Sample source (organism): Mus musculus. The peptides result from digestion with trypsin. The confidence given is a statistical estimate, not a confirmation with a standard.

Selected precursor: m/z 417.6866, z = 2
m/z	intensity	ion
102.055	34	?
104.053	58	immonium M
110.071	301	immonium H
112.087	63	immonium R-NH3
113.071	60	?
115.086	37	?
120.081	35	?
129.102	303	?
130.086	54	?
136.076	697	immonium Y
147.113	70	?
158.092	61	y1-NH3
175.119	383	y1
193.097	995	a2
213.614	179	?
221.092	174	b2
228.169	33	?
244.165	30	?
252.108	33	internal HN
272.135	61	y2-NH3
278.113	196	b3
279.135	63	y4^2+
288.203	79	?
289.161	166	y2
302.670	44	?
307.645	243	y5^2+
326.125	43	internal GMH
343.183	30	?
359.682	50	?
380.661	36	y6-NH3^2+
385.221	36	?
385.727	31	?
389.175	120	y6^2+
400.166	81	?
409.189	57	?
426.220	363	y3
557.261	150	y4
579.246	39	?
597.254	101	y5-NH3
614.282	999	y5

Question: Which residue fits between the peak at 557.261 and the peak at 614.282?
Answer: Subtraction gives 57.021, which matches the residue mass of glycine (G) (57.021).

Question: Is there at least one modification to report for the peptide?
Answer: None.

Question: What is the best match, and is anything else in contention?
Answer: GYGMHNR (prob. 99%)

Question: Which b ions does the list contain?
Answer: b2 and b3.

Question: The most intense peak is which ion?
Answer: The ion y5 gives the peak at m/z 614.282; it corresponds to the last 5 residues (GMHNR), charge 1+.

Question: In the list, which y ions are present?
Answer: y1, y2, y3, y4, y5 and y6.